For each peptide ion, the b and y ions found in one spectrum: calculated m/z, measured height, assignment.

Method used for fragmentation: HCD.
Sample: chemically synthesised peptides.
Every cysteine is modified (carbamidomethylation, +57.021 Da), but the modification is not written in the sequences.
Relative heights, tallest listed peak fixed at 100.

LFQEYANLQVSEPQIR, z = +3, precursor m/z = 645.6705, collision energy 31
#1 m/z = 828.457; h = 100; label = y7
#2 m/z = 729.389; h = 91; label = y6
#3 m/z = 513.314; h = 79; label = y4
#4 m/z = 175.119; h = 56; label = y1
#5 m/z = 389.218; h = 31; label = b3
#6 m/z = 956.516; h = 24; label = y8
#7 m/z = 979.488; h = 22; label = b8
#8 m/z = 752.361; h = 21; label = b6
#9 m/z = 866.404; h = 20; label = b7
#10 m/z = 261.160; h = 16; label = b2
#11 m/z = 1069.600; h = 15; label = y9
#12 m/z = 416.262; h = 10; label = y3
#13 m/z = 681.324; h = 8; label = b5
#14 m/z = 288.203; h = 8; label = y2
#15 m/z = 642.357; h = 6; label = y5
#16 m/z = 518.261; h = 5; label = b4
#17 m/z = 592.325; h = 5; label = y10(2+)
#18 m/z = 1206.615; h = 2; label = b10

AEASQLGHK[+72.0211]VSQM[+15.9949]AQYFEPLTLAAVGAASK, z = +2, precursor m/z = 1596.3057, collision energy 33
#1 m/z = 433.241; h = 100; label = y5
#2 m/z = 1093.564; h = 66; label = b10
#3 m/z = 532.309; h = 61; label = y6
#4 m/z = 603.346; h = 55; label = y7
#5 m/z = 994.495; h = 54; label = b9
#6 m/z = 1098.652; h = 50; label = y12
#7 m/z = 674.383; h = 44; label = y8
#8 m/z = 794.379; h = 37; label = b8
#9 m/z = 305.182; h = 37; label = y3
#10 m/z = 234.145; h = 25; label = y2
#11 m/z = 376.219; h = 21; label = y4
#12 m/z = 1180.596; h = 20; label = b11
#13 m/z = 888.515; h = 18; label = y10
#14 m/z = 787.467; h = 15; label = y9
#15 m/z = 1227.694; h = 12; label = y13
#16 m/z = 1308.654; h = 11; label = b12
#17 m/z = 487.215; h = 11; label = b5
#18 m/z = 272.124; h = 10; label = b3
#19 m/z = 147.113; h = 7; label = y1

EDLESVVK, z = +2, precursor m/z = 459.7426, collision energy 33
#1 m/z = 147.113; h = 100; label = y1
#2 m/z = 432.282; h = 82; label = y4
#3 m/z = 561.324; h = 70; label = y5
#4 m/z = 246.181; h = 68; label = y2
#5 m/z = 674.408; h = 27; label = y6
#6 m/z = 245.077; h = 26; label = b2
#7 m/z = 345.250; h = 16; label = y3
#8 m/z = 789.435; h = 12; label = y7
#9 m/z = 358.161; h = 6; label = b3

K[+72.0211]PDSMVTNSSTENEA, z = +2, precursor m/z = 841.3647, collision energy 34
#1 m/z = 730.344; h = 100; label = b6
#2 m/z = 631.276; h = 72; label = b5
#3 m/z = 831.392; h = 49; label = b7
#4 m/z = 1349.589; h = 30; label = b12

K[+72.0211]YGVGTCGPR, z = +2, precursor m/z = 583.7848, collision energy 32
#1 m/z = 421.208; h = 100; label = b3
#2 m/z = 364.187; h = 69; label = b2
#3 m/z = 803.383; h = 49; label = y8
#4 m/z = 175.119; h = 20; label = y1
#5 m/z = 329.193; h = 19; label = y3
#6 m/z = 520.277; h = 18; label = b4
#7 m/z = 647.293; h = 11; label = y6
#8 m/z = 272.172; h = 8; label = y2
#9 m/z = 577.298; h = 4; label = b5
#10 m/z = 746.361; h = 3; label = y7
#11 m/z = 678.346; h = 1; label = b6

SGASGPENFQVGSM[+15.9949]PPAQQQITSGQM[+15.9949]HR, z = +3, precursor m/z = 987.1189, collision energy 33
#1 m/z = 797.891; h = 100; label = y14(2+)
#2 m/z = 832.373; h = 38; label = y7
#3 m/z = 945.457; h = 20; label = y8
#4 m/z = 1073.516; h = 18; label = y9
#5 m/z = 731.325; h = 17; label = y6
#6 m/z = 1201.574; h = 16; label = y10
#7 m/z = 1594.775; h = 14; label = y14
#8 m/z = 644.293; h = 13; label = y5
#9 m/z = 175.119; h = 13; label = y1
#10 m/z = 216.098; h = 12; label = b3
#11 m/z = 145.061; h = 11; label = b2
#12 m/z = 1074.485; h = 10; label = b11
#13 m/z = 749.365; h = 10; label = y13(2+)
#14 m/z = 847.358; h = 9; label = b9
#15 m/z = 1329.633; h = 8; label = y11
#16 m/z = 312.178; h = 8; label = y2
#17 m/z = 943.436; h = 8; label = y17(2+)
#18 m/z = 1497.723; h = 8; label = y13
#19 m/z = 586.247; h = 6; label = b7
#20 m/z = 459.213; h = 5; label = y3
#21 m/z = 975.417; h = 5; label = b10
#22 m/z = 360.151; h = 4; label = b5
#23 m/z = 992.970; h = 4; label = y18(2+)
#24 m/z = 416.690; h = 4; label = y7(2+)
#25 m/z = 1400.670; h = 4; label = y12
#26 m/z = 1365.574; h = 4; label = b14
#27 m/z = 700.290; h = 4; label = b8
#28 m/z = 303.130; h = 4; label = b4
#29 m/z = 1131.506; h = 3; label = b12
#30 m/z = 871.409; h = 3; label = y15(2+)
#31 m/z = 1130.534; h = 3; label = y20(2+)
#32 m/z = 1056.999; h = 2; label = y19(2+)
#33 m/z = 1187.555; h = 2; label = y21(2+)
#34 m/z = 366.166; h = 2; label = y6(2+)
#35 m/z = 914.925; h = 1; label = y16(2+)
#36 m/z = 1218.539; h = 1; label = b13
#37 m/z = 457.204; h = 1; label = b6
#38 m/z = 1300.603; h = 1; label = y23(2+)
#39 m/z = 601.291; h = 1; label = y10(2+)
#40 m/z = 1885.864; h = 1; label = y17
#41 m/z = 665.320; h = 1; label = y11(2+)
#42 m/z = 322.650; h = 1; label = y5(2+)

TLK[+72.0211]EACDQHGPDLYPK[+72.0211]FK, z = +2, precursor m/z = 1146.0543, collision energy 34
#1 m/z = 591.350; h = 100; label = y4
#2 m/z = 294.181; h = 21; label = y2
#3 m/z = 415.255; h = 20; label = b3
#4 m/z = 1136.599; h = 20; label = y9
#5 m/z = 494.297; h = 13; label = y3
#6 m/z = 754.413; h = 12; label = y5
#7 m/z = 147.113; h = 11; label = y1
#8 m/z = 1273.658; h = 11; label = y10
#9 m/z = 1212.531; h = 7; label = b10
#10 m/z = 544.298; h = 7; label = b4
#11 m/z = 867.497; h = 6; label = y6
#12 m/z = 1079.577; h = 5; label = y8
#13 m/z = 215.139; h = 4; label = b2

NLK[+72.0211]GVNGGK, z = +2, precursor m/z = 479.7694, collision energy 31
#1 m/z = 698.383; h = 100; label = b6
#2 m/z = 147.113; h = 44; label = y1
#3 m/z = 812.426; h = 37; label = b8
#4 m/z = 531.289; h = 31; label = y6
#5 m/z = 375.199; h = 22; label = y4
#6 m/z = 731.405; h = 22; label = y7
#7 m/z = 349.695; h = 9; label = b6(2+)
#8 m/z = 188.103; h = 6; label = y4(2+)
#9 m/z = 228.134; h = 5; label = b2
#10 m/z = 261.156; h = 3; label = y3
#11 m/z = 474.267; h = 2; label = y5
#12 m/z = 366.206; h = 2; label = y7(2+)
#13 m/z = 422.748; h = 1; label = y8(2+)
#14 m/z = 204.134; h = 1; label = y2
#15 m/z = 844.489; h = 1; label = y8

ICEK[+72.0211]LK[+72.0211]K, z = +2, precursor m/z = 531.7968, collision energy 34
#1 m/z = 789.472; h = 100; label = y5
#2 m/z = 347.229; h = 60; label = y2
#3 m/z = 660.429; h = 49; label = y4
#4 m/z = 460.313; h = 40; label = y3
#5 m/z = 147.113; h = 34; label = y1
#6 m/z = 916.481; h = 2; label = b6
#7 m/z = 330.718; h = 2; label = y4(2+)

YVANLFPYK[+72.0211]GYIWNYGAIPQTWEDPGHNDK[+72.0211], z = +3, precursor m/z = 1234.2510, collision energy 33
#1 m/z = 1495.645; h = 100; label = y12
#2 m/z = 739.337; h = 73; label = y6
#3 m/z = 263.139; h = 27; label = b2
#4 m/z = 748.326; h = 26; label = y12(2+)
#5 m/z = 334.176; h = 24; label = b3
#6 m/z = 448.219; h = 19; label = b4
#7 m/z = 110.071; h = 15; label = y1(2+)

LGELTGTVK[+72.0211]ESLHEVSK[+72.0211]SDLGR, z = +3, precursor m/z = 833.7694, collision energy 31
#1 m/z = 834.432; h = 100; label = y7
#2 m/z = 300.155; h = 13; label = b3
#3 m/z = 993.511; h = 11; label = y17(2+)
#4 m/z = 175.119; h = 11; label = y1
#5 m/z = 171.113; h = 9; label = b2
#6 m/z = 1044.034; h = 8; label = y18(2+)
#7 m/z = 345.224; h = 5; label = y3
#8 m/z = 547.283; h = 4; label = y5
#9 m/z = 864.942; h = 3; label = y14(2+)
#10 m/z = 1199.601; h = 3; label = y10
#11 m/z = 933.500; h = 3; label = y8
#12 m/z = 1100.576; h = 3; label = y19(2+)
#13 m/z = 1100.583; h = 3; label = b10
#14 m/z = 700.362; h = 3; label = y12(2+)
#15 m/z = 914.476; h = 2; label = y15(2+)
#16 m/z = 600.304; h = 2; label = y10(2+)
#17 m/z = 514.287; h = 2; label = b5
#18 m/z = 1062.543; h = 2; label = y9
#19 m/z = 719.383; h = 2; label = b13(2+)
#20 m/z = 1399.718; h = 2; label = y12
#21 m/z = 413.239; h = 2; label = b4
#22 m/z = 1193.608; h = 2; label = y21(2+)
#23 m/z = 1312.686; h = 2; label = y11
#24 m/z = 965.000; h = 2; label = y16(2+)
#25 m/z = 374.203; h = 1; label = y6(2+)
#26 m/z = 747.400; h = 1; label = y6
#27 m/z = 1165.098; h = 1; label = y20(2+)
#28 m/z = 1020.528; h = 1; label = b18(2+)
#29 m/z = 1528.760; h = 1; label = y13
#30 m/z = 1728.876; h = 1; label = y14
#31 m/z = 764.884; h = 1; label = y13(2+)
#32 m/z = 771.425; h = 1; label = b8
#33 m/z = 571.309; h = 1; label = b6
#34 m/z = 417.719; h = 1; label = y7(2+)
#35 m/z = 274.145; h = 1; label = y5(2+)

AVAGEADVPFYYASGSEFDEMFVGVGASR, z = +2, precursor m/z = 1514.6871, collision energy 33
#1 m/z = 546.299; h = 100; label = y6
#2 m/z = 614.278; h = 95; label = b7
#3 m/z = 390.210; h = 64; label = y4
#4 m/z = 1052.519; h = 61; label = y10
#5 m/z = 1674.743; h = 50; label = y16
#6 m/z = 792.436; h = 45; label = y8
#7 m/z = 645.368; h = 40; label = y7
#8 m/z = 713.346; h = 37; label = b8
#9 m/z = 1745.780; h = 37; label = y17
#10 m/z = 428.214; h = 36; label = b5
#11 m/z = 1908.843; h = 34; label = y18
#12 m/z = 923.477; h = 26; label = y9
#13 m/z = 171.113; h = 24; label = b2
#14 m/z = 1587.711; h = 24; label = y15
#15 m/z = 175.119; h = 23; label = y1
#16 m/z = 499.251; h = 23; label = b6
#17 m/z = 489.278; h = 23; label = y5
#18 m/z = 1314.615; h = 22; label = y12
#19 m/z = 1530.689; h = 19; label = y14
#20 m/z = 262.151; h = 12; label = y2
#21 m/z = 1167.546; h = 12; label = y11
#22 m/z = 1443.657; h = 10; label = y13
#23 m/z = 242.150; h = 8; label = b3

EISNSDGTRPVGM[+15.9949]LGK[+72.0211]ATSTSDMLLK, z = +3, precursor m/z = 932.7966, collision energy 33
#1 m/z = 1066.545; h = 100; label = y10
#2 m/z = 995.508; h = 93; label = y9
#3 m/z = 187.144; h = 65; label = y3(2+)
#4 m/z = 147.113; h = 55; label = y1
#5 m/z = 1277.628; h = 51; label = y24(2+)
#6 m/z = 894.460; h = 50; label = y8
#7 m/z = 1323.682; h = 45; label = y12
#8 m/z = 1640.823; h = 36; label = y15
#9 m/z = 504.321; h = 32; label = y4
#10 m/z = 706.380; h = 28; label = y6
#11 m/z = 373.281; h = 27; label = y3
#12 m/z = 1076.061; h = 26; label = y20(2+)
#13 m/z = 260.197; h = 26; label = y2
#14 m/z = 243.134; h = 24; label = b2
#15 m/z = 960.438; h = 23; label = b9
#16 m/z = 1266.661; h = 19; label = y11
#17 m/z = 820.915; h = 19; label = y15(2+)
#18 m/z = 1177.091; h = 18; label = y22(2+)
#19 m/z = 1530.722; h = 18; label = b15
#20 m/z = 310.178; h = 16; label = y5(2+)
#21 m/z = 807.428; h = 15; label = y7
#22 m/z = 1213.581; h = 15; label = b12
#23 m/z = 1234.112; h = 12; label = y23(2+)
#24 m/z = 330.166; h = 12; label = b3
#25 m/z = 619.348; h = 11; label = y5
#26 m/z = 1156.559; h = 10; label = b11
#27 m/z = 997.026; h = 9; label = y18(2+)
#28 m/z = 680.812; h = 9; label = b13(2+)
#29 m/z = 531.241; h = 7; label = b5